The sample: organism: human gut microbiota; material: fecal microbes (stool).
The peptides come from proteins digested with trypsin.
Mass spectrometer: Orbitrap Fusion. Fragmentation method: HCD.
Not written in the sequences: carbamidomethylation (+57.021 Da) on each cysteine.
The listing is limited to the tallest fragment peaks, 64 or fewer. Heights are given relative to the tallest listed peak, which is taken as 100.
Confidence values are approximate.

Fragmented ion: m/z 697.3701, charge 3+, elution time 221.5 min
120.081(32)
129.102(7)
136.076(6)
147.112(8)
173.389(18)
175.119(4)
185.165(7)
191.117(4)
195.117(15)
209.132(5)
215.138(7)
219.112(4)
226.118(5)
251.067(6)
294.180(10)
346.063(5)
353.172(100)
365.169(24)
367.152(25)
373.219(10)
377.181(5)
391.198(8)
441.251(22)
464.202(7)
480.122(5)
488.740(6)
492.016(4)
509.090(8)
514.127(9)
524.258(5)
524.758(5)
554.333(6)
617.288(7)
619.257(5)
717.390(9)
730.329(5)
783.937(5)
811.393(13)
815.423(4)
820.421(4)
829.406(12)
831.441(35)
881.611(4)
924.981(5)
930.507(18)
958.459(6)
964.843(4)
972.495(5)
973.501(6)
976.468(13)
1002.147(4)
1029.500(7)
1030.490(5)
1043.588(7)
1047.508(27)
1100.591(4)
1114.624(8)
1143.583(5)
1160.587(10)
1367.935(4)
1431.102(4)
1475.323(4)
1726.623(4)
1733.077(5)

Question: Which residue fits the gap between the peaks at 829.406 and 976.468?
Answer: Here the gap is 147.062, a match for phenylalanine (F) with its residue mass of 147.068.

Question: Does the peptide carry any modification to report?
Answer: No modification to report.

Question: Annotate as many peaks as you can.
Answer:
120.081 immonium F
129.102 y(1)-H2O
136.076 immonium Y
147.112 y(1)
191.117 FA-CO internal
215.138 a(2)
219.112 FA internal
294.180 y(2)
377.181 VNY internal
391.198 NYI internal
441.251 y(3)
488.740 b(8)²⁺
524.258 b(9)²⁺
524.758 b(9)²⁺ iso1
554.333 y(4)
717.390 y(5)
730.329 b(6)
811.393 b(7)-H2O
829.406 b(7)
831.441 y(6)
930.507 y(7)
958.459 b(8)-H2O
972.495 b(16)²⁺
976.468 b(8)
1029.500 b(9)-H2O
1030.490 b(9)-NH3
1043.588 y(8)
1047.508 b(9)
1114.624 y(9)
1160.587 b(10)

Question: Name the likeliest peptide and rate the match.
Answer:
1) ELDRDTVFALVNYIFFK, probability 99%

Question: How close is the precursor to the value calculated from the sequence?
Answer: Error in ppm: 0.0 (calculated m/z 697.3701).

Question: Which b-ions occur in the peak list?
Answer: b6, b7, b8, b9, b10 and b16.

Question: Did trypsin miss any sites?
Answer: missed=1; after R4.